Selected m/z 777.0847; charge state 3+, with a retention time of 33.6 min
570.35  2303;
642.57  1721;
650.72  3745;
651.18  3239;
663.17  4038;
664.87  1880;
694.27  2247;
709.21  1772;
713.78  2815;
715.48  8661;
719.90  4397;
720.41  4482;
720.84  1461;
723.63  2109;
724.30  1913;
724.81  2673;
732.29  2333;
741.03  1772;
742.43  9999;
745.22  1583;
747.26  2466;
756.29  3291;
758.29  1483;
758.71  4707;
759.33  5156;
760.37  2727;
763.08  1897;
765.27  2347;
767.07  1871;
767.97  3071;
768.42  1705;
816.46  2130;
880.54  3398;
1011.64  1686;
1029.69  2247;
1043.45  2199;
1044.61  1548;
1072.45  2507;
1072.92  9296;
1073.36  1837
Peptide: GKPPRPVPLSPSDGM[+15.9949]VQPTQPK
Confidence in the match: 90%
Explained intensity: 35%
Bonds covered: 9 of 21
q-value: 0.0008
Observed mass: 2328.232 Da
Stretches of unproven order: G1-K2, P3-V7, P8-L9, P11-D13, G14-M15, P18-Q20, P21-K22
Marked peaks:
570.35  2303 [y5];
642.57  1721 [?];
650.72  3745 [?];
651.18  3239 [y12++];
663.17  4038 [?];
664.87  1880 [b13++];
694.27  2247 [y13++];
709.21  1772 [?];
713.78  2815 [?];
715.48  8661 [y20+++ or b7-NH3];
719.90  4397 [?];
720.41  4482 [?];
720.84  1461 [?];
723.63  2109 [?];
724.30  1913 [?];
724.81  2673 [?];
732.29  2333 [b7];
741.03  1772 [?];
742.43  9999 [?];
745.22  1583 [?];
747.26  2466 [?];
756.29  3291 [?];
758.29  1483 [?];
758.71  4707 [?];
759.33  5156 [?];
760.37  2727 [?];
763.08  1897 [?];
765.27  2347 [?];
767.07  1871 [b15++];
767.97  3071 [?];
768.42  1705 [?];
816.46  2130 [b16++];
880.54  3398 [b17++];
1011.64  1686 [b10-H2O];
1029.69  2247 [b10];
1043.45  2199 [b20++];
1044.61  1548 [?];
1072.45  2507 [?];
1072.92  9296 [y20++];
1073.36  1837 [?]

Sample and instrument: The sample was obtained from Arabidopsis thaliana. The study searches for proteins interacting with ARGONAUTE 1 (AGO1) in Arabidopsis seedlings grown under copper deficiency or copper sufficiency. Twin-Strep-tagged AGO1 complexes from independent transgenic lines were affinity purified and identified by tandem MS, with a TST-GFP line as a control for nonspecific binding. The proteins were cleaved with trypsin. The peptide ions were fragmented by CID; the mass spectrometer was Orbitrap Fusion. Fragments were measured at unit resolution, so match them within 0.5 m/z.